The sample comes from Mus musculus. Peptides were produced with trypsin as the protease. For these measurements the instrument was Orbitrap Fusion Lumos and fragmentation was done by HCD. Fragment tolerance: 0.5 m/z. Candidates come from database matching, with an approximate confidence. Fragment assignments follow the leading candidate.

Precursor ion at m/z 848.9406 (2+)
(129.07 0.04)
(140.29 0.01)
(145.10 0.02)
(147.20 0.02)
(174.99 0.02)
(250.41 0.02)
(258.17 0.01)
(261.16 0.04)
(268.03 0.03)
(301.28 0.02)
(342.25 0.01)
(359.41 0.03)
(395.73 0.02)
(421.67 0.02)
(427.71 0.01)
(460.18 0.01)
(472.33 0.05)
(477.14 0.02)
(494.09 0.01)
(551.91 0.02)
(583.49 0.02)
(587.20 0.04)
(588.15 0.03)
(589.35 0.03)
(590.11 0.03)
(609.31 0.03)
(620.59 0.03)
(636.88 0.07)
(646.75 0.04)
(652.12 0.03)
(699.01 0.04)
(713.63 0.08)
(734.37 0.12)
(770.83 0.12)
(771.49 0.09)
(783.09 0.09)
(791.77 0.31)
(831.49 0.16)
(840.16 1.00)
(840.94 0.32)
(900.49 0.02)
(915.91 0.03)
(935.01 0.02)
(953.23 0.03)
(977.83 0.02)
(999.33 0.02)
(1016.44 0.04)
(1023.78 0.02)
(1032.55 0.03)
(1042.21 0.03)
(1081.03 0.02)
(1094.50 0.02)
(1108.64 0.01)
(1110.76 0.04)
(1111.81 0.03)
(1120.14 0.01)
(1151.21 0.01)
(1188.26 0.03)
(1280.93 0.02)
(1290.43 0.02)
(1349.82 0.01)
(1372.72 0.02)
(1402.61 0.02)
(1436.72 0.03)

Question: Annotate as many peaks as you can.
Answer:
y1	174.99
y3	359.41
b4	472.33
b5	587.20
y5	589.35
y13^2	791.77
p-18^2	840.16
b9	1108.64
y9	1110.76
y9 13C	1111.81

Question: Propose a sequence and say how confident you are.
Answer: {"DLRSDEHVRTELAR": 0.98}

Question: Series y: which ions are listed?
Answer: y1, y3, y5, y9 and y13.

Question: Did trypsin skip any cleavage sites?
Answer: Missed cleavages: 2; C-terminal to R3 and R9.

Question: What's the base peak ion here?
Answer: That's p-18^2 at m/z 840.16, in other words the whole peptide after loss of water.

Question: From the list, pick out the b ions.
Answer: b4, b5 and b9.